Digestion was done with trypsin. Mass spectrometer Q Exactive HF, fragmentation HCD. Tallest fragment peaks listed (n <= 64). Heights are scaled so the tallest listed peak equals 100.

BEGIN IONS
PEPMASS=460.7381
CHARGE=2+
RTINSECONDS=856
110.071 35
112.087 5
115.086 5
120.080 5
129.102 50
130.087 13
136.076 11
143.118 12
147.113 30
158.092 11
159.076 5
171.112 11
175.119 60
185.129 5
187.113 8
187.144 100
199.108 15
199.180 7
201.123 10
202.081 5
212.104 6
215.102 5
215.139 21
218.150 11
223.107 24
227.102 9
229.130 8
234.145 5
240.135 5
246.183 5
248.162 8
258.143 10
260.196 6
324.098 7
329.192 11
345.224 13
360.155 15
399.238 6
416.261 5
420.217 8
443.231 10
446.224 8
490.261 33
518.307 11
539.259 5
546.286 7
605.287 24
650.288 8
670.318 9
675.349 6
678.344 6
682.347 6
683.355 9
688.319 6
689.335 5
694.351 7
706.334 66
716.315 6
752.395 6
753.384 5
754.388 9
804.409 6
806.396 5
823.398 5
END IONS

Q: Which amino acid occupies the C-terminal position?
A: It is arginine (R).

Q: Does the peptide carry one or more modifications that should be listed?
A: Yes, namely deamidation on N4.

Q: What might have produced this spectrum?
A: TLTN(+0.98)SLDR
Chance of being right: 99%

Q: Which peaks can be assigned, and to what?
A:
| m/z | ion |
|---|---|
| 187.14 | a2 |
| 706.33 | y6 |
| 175.12 | y1 |
| 490.26 | y4 |
| 605.29 | y5 |
| 215.14 | b2 |
| 158.09 | y1-NH3 |
| 688.32 | y6-H2O |
| 112.09 | immonium R-NH3 |